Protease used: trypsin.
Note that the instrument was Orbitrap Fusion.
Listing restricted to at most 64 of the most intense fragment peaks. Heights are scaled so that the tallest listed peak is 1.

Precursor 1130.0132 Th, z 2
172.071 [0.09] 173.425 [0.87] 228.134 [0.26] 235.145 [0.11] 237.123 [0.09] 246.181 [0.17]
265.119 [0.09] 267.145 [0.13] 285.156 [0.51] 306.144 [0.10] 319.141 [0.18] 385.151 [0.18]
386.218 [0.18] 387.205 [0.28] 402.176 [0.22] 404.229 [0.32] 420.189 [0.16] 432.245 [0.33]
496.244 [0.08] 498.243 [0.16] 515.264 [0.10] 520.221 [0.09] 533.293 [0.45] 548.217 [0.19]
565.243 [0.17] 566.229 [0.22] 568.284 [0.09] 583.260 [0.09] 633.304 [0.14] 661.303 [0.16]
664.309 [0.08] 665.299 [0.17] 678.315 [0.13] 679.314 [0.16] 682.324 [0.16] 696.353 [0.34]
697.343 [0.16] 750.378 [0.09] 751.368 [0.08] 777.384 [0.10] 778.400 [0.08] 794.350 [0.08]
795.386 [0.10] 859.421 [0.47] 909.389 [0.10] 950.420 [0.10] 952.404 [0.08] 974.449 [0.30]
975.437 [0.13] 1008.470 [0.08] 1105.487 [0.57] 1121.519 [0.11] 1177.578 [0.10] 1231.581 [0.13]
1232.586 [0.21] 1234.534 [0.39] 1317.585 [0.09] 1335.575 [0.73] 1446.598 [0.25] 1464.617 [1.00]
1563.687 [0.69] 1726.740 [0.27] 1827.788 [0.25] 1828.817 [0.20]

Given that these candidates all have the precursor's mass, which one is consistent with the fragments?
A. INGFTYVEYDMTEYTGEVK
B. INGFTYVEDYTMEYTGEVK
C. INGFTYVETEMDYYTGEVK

C
The matched b and y ions number 11 for A, 11 for B and 14 for C.

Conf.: 99%
Fragment matches:
ion	m/z
internal NG	172.071
b2+	228.134
internal TY-CO	237.123
y2+	246.181
internal TY	265.119
b3-H2O+	267.145
b3+	285.156
internal GFT	306.144
internal NGF	319.141
internal NGFT	420.189
y4+	432.245
b5-H2O+	515.264
y5+	533.293
b6-NH3+	679.314
y6+	696.353
b7-H2O+	777.384
y7+	859.421
y8+	974.449
b9-NH3+	1008.470
y9+	1105.487
y10+	1234.534
y11+	1335.575
y12-H2O+	1446.598
y12+	1464.617
b14+	1726.740
b15+	1827.788